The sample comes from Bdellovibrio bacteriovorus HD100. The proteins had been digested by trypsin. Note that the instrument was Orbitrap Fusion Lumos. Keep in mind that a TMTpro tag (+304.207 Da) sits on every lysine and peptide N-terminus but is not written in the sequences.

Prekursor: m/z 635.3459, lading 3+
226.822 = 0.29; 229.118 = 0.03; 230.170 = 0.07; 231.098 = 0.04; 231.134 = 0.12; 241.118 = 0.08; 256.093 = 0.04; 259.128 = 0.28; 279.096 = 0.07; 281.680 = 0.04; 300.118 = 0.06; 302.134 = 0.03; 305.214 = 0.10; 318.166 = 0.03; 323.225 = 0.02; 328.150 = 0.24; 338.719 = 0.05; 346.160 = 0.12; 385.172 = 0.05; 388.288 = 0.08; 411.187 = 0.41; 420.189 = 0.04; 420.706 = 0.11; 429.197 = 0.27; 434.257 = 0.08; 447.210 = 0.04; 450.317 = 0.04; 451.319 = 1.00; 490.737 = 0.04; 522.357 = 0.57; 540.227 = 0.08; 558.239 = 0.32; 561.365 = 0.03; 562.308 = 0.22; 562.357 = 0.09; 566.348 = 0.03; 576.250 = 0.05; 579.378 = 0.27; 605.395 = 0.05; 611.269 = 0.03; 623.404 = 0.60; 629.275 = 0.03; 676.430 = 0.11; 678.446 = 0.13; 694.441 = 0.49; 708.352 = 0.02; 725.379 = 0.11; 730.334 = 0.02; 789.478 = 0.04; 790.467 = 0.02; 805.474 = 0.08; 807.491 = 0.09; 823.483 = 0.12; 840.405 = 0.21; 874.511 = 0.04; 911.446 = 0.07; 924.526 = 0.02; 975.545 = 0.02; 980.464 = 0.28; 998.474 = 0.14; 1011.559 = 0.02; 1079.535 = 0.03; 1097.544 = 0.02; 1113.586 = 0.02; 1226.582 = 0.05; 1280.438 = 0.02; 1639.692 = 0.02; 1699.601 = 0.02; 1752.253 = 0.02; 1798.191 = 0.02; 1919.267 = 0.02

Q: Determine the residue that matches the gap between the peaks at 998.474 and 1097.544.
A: Difference 99.070, in line with valine (V) (residue mass 99.068).

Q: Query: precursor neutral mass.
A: Neutral mass = 3 × (m/z − 1.00728) = 1903.016 Da.

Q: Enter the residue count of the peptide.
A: 11 residues long.

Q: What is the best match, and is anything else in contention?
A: EQYDASVEVQK (prob. 0.99)

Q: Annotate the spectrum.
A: y1 451.32, y2 579.38, y3 678.45, y4 807.49, b1 434.26, b3 725.38, b4 840.41, b5 911.45, b6 998.47, b7 1097.54, b8 1226.58, y2-H2O 561.37, y2-NH3 562.36, y2-NH3++ 281.68, y4-H2O 789.48, y4-NH3 790.47, b3-NH3 708.35, b6-H2O 980.46, b7-H2O 1079.54, tag ion 305.21

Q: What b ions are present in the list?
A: b1, b3, b4, b5, b6, b7 and b8.

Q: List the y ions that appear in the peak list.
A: y1, y2, y3 and y4.